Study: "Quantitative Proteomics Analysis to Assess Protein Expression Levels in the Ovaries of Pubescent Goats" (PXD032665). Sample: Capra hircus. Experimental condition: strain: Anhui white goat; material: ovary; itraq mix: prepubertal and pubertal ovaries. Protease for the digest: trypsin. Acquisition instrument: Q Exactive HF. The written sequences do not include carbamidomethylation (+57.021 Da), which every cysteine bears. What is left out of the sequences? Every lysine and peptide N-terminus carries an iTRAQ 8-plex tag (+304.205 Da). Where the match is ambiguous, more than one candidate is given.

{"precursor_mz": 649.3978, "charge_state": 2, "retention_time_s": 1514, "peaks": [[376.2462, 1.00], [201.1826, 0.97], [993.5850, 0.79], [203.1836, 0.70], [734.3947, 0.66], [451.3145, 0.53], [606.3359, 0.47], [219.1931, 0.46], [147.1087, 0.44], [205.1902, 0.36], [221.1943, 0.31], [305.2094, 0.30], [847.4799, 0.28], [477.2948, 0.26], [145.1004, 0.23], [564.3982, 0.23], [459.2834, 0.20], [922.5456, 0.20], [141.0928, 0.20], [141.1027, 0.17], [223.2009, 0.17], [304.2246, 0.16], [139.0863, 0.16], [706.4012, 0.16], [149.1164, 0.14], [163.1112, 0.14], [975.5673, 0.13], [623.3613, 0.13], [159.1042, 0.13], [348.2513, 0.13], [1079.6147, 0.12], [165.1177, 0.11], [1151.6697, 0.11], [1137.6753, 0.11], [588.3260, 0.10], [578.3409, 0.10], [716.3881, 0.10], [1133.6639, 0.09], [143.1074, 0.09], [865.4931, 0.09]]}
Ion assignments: y1 = 451.3145, y2 = 564.3982, y6 = 922.5456, b1 = 376.2462, b2 = 477.2948, b3 = 606.3359, b5 = 734.3947, b6 = 847.4799, b2-H2O = 459.2834, b3-H2O = 588.3260, b5-H2O = 716.3881, a1 = 348.2513, a3 = 578.3409, a5 = 706.4012, cleaved tag = 305.2094
Possible sequences: {"ATEAGLK": 0.98}
Matched intensity: 42%
Neutral mass: 1296.781 Da